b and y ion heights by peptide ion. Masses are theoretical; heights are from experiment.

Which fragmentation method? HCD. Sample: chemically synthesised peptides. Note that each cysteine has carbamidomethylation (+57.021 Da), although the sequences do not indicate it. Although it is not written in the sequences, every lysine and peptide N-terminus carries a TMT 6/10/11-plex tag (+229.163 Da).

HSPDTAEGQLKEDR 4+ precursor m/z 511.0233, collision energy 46
175.1190 <74>(y1) 184.1182 <20>(b1²⁺) 227.6342 <13>(b2²⁺) 276.1606 <5>(b3²⁺)
290.1459 <29>(y2) 333.6741 <38>(b4²⁺) 367.2291 <100>(b1) 384.1979 <4>(b5²⁺)
388.7268 <8>(y4²⁺) 419.1885 <8>(y3) 419.7165 <1>(b6²⁺) 445.2689 <8>(y5²⁺)
454.2611 <95>(b2) 509.2982 <2>(y6²⁺) 537.8089 <37>(y7²⁺) 551.3139 <1>(b3)
602.3302 <24>(y8²⁺) 637.8488 <14>(y9²⁺) 666.3409 <29>(b4) 688.3726 <11>(y10²⁺)
745.8860 <5>(y11²⁺) 776.4464 <3>(y4) 794.4124 <1>(y12²⁺) 838.4257 <2>(b6)
889.5305 <3>(y5) 1074.6105 <4>(y7) 1203.6531 <2>(y8)

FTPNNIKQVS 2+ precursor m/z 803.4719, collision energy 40
106.0499 <1>(y1) 377.2386 <100>(b1) 478.2863 <64>(b2) 637.3871 <20>(b7²⁺)
689.3820 <10>(b4) 690.4348 <28>(y4) 701.4164 <15>(b8²⁺) 750.9506 <3>(b9²⁺)
803.4249 <31>(b5) 916.5090 <11>(b6) 917.5618 <7>(y6) 1031.6046 <3>(y7)
1128.6575 <14>(y8) 1229.7051 <4>(y9)

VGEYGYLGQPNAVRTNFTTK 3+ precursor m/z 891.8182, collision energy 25
329.2386 <79>(b1) 376.2757 <29>(y1) 386.2601 <9>(b2) 477.3234 <12>(y2)
515.3027 <62>(b3) 548.8193 <6>(y7²⁺) 578.3711 <17>(y3) 633.8720 <9>(y9²⁺)
725.4395 <12>(y4) 735.3875 <17>(b5) 739.4199 <61>(y11²⁺) 803.4492 <12>(y12²⁺)
831.9599 <52>(y13²⁺) 839.4824 <14>(y5) 888.5019 <33>(y14²⁺) 940.5301 <18>(y6)
970.0336 <12>(y15²⁺) 998.5443 <48>(y16²⁺) 1068.5563 <9>(b8) 1080.0759 <89>(y17²⁺)
1144.5973 <15>(y18²⁺) 1149.5895 <15>(b19²⁺) 1173.1080 <100>(y19²⁺) 1196.6149 <44>(b9)
1477.8324 <9>(y11)

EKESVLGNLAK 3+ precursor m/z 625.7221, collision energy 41
358.7390 <8>(b2²⁺) 359.2128 <14>(b1) 376.2757 <59>(y1) 423.2603 <45>(b3²⁺)
447.3128 <71>(y2) 466.7763 <100>(b4²⁺) 515.8265 <13>(y8²⁺) 516.3105 <69>(b5²⁺)
560.3969 <22>(y3) 572.8525 <47>(b6²⁺) 601.3633 <48>(b7²⁺) 658.3847 <89>(b8²⁺)
674.4398 <19>(y4) 714.9268 <15>(b9²⁺) 716.4707 <4>(b2) 731.4613 <54>(y5)
750.4453 <9>(b10²⁺) 758.9768 <8>(y10²⁺) 844.5453 <37>(y6) 845.5133 <13>(b3)
932.5453 <17>(b4) 943.6138 <8>(y7) 1030.6458 <11>(y8) 1031.6138 <12>(b5)
1144.6978 <11>(b6) 1201.7192 <7>(b7) 1315.7622 <15>(b8) 1428.8462 <2>(b9)

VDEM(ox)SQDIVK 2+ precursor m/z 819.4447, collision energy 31
329.2386 <45>(b1) 376.2757 <91>(y1) 444.2656 <77>(b2) 475.3441 <39>(y2)
573.3082 <32>(b3) 588.4282 <100>(y3) 703.4551 <18>(y4) 720.3436 <10>(b4)
807.3756 <7>(b5) 831.5137 <17>(y5) 918.5458 <20>(y6) 935.4341 <5>(b6)
1050.4611 <50>(b7) 1065.5812 <8>(y7) 1163.5452 <17>(b8) 1194.6238 <20>(y8)
1262.6135 <25>(b9) 1309.6508 <21>(y9)

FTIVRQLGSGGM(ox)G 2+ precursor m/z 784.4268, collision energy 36
223.0747 <26>(y2) 280.0962 <9>(y3) 337.1176 <8>(y4) 377.2386 <100>(b1)
424.1497 <7>(y5) 478.2863 <58>(b2) 481.1711 <9>(y6) 487.8029 <26>(b6²⁺)
544.3449 <20>(b7²⁺) 572.8557 <22>(b8²⁺) 591.3704 <77>(b3) 594.2552 <3>(y7)
616.3716 <17>(b9²⁺) 644.8824 <17>(b10²⁺) 673.3931 <65>(b11²⁺) 690.4388 <69>(b4)
746.9108 <9>(b12²⁺) 846.5399 <15>(b5) 878.4149 <3>(y9) 974.5984 <6>(b6)
977.4833 <5>(y10) 1087.6825 <8>(b7) 1090.5674 <6>(y11) 1144.7040 <6>(b8)
1191.6150 <10>(y12) 1231.7361 <3>(b9) 1288.7574 <5>(b10)

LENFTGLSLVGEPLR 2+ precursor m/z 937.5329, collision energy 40
175.1190 <100>(y1) 288.2030 <6>(y2) 343.2543 <74>(b1) 385.2558 <100>(y3)
472.2969 <55>(b2) 571.3198 <17>(y5) 733.4082 <27>(b4) 783.4723 <10>(y7)
834.4559 <27>(b5) 870.5043 <19>(y8) 891.4774 <52>(b6) 1004.5614 <32>(b7)
1040.6099 <31>(y10) 1091.5934 <38>(b8) 1141.6576 <29>(y11) 1288.7260 <21>(y12)
1303.7460 <8>(b10) 1360.7673 <8>(b11) 1402.7689 <20>(y13) 1531.8115 <17>(y14)

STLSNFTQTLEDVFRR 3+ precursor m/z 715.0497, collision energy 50
175.1190 <79>(y1) 239.6479 <1>(y3²⁺) 289.1821 <12>(y4²⁺) 317.2022 <37>(b1)
331.2201 <1>(y2) 346.6956 <2>(y5²⁺) 411.2169 <2>(y6²⁺) 418.2499 <100>(b2)
478.2885 <2>(y3) 531.3340 <65>(b3) 577.3569 <4>(y4) 618.3660 <65>(b4)
692.3839 <2>(y5) 732.4089 <76>(b5) 821.4265 <1>(y6) 879.4774 <13>(b6)
980.5250 <2>(b7) 1108.5836 <2>(b8)

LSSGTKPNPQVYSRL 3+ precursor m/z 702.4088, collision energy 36
132.1019 <2>(y1) 288.2030 <5>(y2) 343.2543 <41>(b1) 375.2350 <7>(y3)
430.2863 <15>(b2) 431.7427 <5>(y7²⁺) 516.8263 <100>(b6²⁺) 517.3184 <83>(b3)
538.2984 <15>(y4) 565.3527 <5>(b7²⁺) 574.3398 <7>(b4) 622.3741 <68>(b8²⁺)
637.3668 <10>(y5) 670.9006 <5>(b9²⁺) 675.3875 <12>(b5) 715.9195 <5>(y10²⁺)
734.9298 <24>(b10²⁺) 765.4254 <2>(y6) 766.4434 <5>(y11²⁺) 784.4641 <15>(b11²⁺)
794.9540 <5>(y12²⁺) 838.4701 <5>(y13²⁺) 862.4781 <32>(y7) 865.9957 <2>(b12²⁺)
881.9861 <17>(y14²⁺) 909.5117 <7>(b13²⁺) 1032.6454 <2>(b6) 1073.5739 <32>(y9)
1243.7411 <2>(b8)

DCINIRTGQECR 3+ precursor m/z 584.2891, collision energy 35
175.1190 <41>(y1) 335.1496 <100>(y2) 345.1971 <26>(b1) 375.6636 <2>(y6²⁺)
453.7141 <4>(y7²⁺) 464.1922 <6>(y3) 501.2736 <22>(b6²⁺) 505.2278 <43>(b2)
510.2562 <9>(y8²⁺) 551.7975 <27>(b7²⁺) 567.2776 <6>(y9²⁺) 580.3082 <6>(b8²⁺)
592.2508 <4>(y4) 618.3119 <24>(b3) 623.8197 <6>(y10²⁺) 644.3375 <28>(b9²⁺)
649.2722 <23>(y5) 703.8350 <41>(y11²⁺) 708.8588 <65>(b10²⁺) 732.3548 <31>(b4)
750.3199 <34>(y6) 788.8741 <13>(b11²⁺) 845.4388 <6>(b5)

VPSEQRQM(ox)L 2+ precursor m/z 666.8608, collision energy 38
132.1019 <1>(y1) 279.1373 <3>(y2) 329.2386 <100>(b1) 426.2914 <1>(b2)
463.7665 <14>(b6²⁺) 502.7451 <3>(y8²⁺) 513.3234 <4>(b3) 527.7958 <4>(b7²⁺)
601.3135 <3>(b8²⁺) 642.3660 <19>(b4) 691.3556 <6>(y5) 770.4246 <5>(b5)
907.4302 <2>(y7) 1004.4830 <27>(y8)